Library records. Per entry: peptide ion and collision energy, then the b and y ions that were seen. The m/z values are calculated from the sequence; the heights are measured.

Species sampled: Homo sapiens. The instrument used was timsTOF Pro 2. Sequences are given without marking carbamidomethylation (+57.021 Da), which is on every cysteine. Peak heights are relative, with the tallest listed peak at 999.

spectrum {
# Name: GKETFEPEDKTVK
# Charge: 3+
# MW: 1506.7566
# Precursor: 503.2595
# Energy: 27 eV
'246.181': 928 y2
'315.166': 970 b3
'347.229': 549 y3
'408.727': 578 y7 2+
'416.214': 385 b4
'475.324': 606 y4
'546.782': 842 y9 2+
'563.282': 999 b5
'581.275': 328 b10 2+
'590.351': 749 y5
'597.306': 949 y10 2+
'661.827': 685 y11 2+
'681.333': 785 b12 2+
'692.325': 471 b6
'719.393': 763 y6
'816.446': 457 y7
'918.420': 778 b8
'945.489': 685 y8
}

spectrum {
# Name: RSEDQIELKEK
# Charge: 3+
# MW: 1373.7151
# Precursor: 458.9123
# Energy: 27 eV
'244.140': 96 b2
'259.171': 27 y4 2+
'276.155': 394 y2
'373.183': 208 b3
'404.250': 216 y3
'488.210': 690 b4
'517.334': 298 y4
'614.812': 326 b10 2+
'616.269': 999 b5
'646.377': 320 y5
'729.353': 93 b6
'759.461': 74 y6
'858.395': 222 b7
'971.479': 178 b8
}

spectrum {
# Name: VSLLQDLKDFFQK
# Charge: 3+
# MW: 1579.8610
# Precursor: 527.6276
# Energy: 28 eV
'275.171': 685 y2
'413.276': 657 b4
'569.308': 464 y4
'584.803': 814 y9 2+
'641.346': 728 y10 2+
'684.335': 371 y5
'697.888': 678 y11 2+
'741.404': 999 y12 2+
'812.430': 657 y6
'925.514': 471 y7
'1040.541': 699 y8
'1168.600': 863 y9
'1281.684': 250 y10
}

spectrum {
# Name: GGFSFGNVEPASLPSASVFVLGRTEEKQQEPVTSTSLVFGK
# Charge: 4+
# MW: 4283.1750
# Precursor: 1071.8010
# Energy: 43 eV
'496.219': 144 b5
'553.241': 759 b6
'667.283': 376 b7
'751.435': 657 y7
'766.352': 780 b8
'895.394': 438 b9
'1038.583': 609 y10
'1063.484': 431 b11
'1135.636': 534 y11
'1167.619': 445 y21 2+
'1264.678': 999 y12
'1511.298': 390 y28 2+
}

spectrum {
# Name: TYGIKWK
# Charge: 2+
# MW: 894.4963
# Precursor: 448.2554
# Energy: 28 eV
'265.118': 356 b2
'322.140': 339 b3
'333.192': 262 y2
'461.287': 999 y3
'563.319': 326 b5
'574.371': 334 y4
'631.393': 584 y5
'794.456': 178 y6
}

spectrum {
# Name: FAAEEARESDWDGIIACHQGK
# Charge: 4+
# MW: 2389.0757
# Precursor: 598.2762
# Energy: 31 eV
'219.113': 581 b2
'332.193': 189 y3
'350.663': 444 y6 2+
'407.205': 799 y7 2+
'469.252': 280 y4
'492.258': 338 y9 2+
'548.235': 189 b5
'629.282': 243 y5
'642.811': 320 y11 2+
'646.781': 195 b11 2+
'700.320': 999 y6
'700.325': 899 y12 2+
'732.805': 175 b13 2+
'775.373': 215 b7
'813.404': 260 y7
'926.488': 180 y8
'983.509': 192 y9
'1098.536': 157 y10
'1106.475': 172 b10
'1464.603': 226 b13
}

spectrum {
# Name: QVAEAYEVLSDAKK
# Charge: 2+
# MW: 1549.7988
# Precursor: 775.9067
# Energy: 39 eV
'228.134': 970 b2
'299.171': 719 b3
'346.245': 848 y3
'428.214': 460 b4
'461.272': 625 y4
'499.251': 474 b5
'548.304': 388 y5
'661.388': 273 y6
'662.314': 633 b6
'760.456': 633 y7
'791.357': 740 b7
'889.499': 503 y8
'890.425': 597 b8
'1052.562': 999 y9
'1090.542': 740 b10
'1123.599': 560 y10
'1252.642': 554 y11
'1323.679': 417 y12
'1422.747': 381 y13
}

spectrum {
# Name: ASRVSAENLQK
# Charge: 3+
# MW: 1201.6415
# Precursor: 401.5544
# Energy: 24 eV
'275.171': 195 y2
'315.178': 324 b3
'316.174': 76 y5 2+
'351.693': 131 y6 2+
'388.255': 217 y3
'414.246': 63 b4
'501.278': 312 b5
'502.298': 370 y4
'522.793': 179 y9 2+
'566.309': 100 y10 2+
'572.315': 999 b6
'631.341': 181 y5
'701.358': 50 b7
'702.378': 188 y6
'789.410': 120 y7
'815.401': 219 b8
'928.485': 72 b9
}

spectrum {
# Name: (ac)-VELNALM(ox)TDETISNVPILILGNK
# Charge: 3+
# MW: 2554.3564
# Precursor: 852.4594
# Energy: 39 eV
'318.177': 212 y3
'431.261': 219 y4
'434.287': 388 y8 2+
'483.821': 236 y9 2+
'544.345': 253 y5
'584.358': 229 y11 2+
'657.429': 340 y6
'770.513': 277 y7
'867.566': 999 y8
'966.635': 137 y9
'994.043': 361 y18 2+
'1080.678': 221 y10
'1167.710': 180 y11
'1280.794': 258 y12
}

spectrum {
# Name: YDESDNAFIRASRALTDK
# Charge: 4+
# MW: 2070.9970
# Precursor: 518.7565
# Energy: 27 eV
'279.098': 932 b2
'565.836': 688 y10 2+
'731.910': 789 y13 2+
'789.423': 999 y14 2+
'832.939': 697 y15 2+
'1017.580': 579 y9
}

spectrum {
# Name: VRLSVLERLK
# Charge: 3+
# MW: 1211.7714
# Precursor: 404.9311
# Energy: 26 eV
'416.298': 256 y3
'456.293': 102 b4
'545.341': 999 y4
'555.361': 527 b5
'658.425': 413 y5
'668.445': 122 b6
}

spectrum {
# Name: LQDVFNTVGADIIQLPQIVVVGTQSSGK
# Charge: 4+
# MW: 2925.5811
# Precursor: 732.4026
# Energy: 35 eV
'357.177': 878 b3
'664.326': 926 y7
'763.394': 865 y8
'818.404': 878 b7
'862.463': 390 y9
'961.531': 658 y10
'1299.727': 999 y13
}

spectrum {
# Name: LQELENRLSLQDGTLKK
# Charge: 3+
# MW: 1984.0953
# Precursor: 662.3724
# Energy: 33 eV
'371.193': 519 b3
'395.227': 999 y7 2+
'546.361': 282 y5
'629.878': 785 y11 2+
'686.899': 679 y12 2+
'789.446': 503 y7
'807.962': 801 y14 2+
'872.484': 991 y15 2+
'936.513': 854 y16 2+
'989.563': 915 y9
'1083.579': 244 b9
}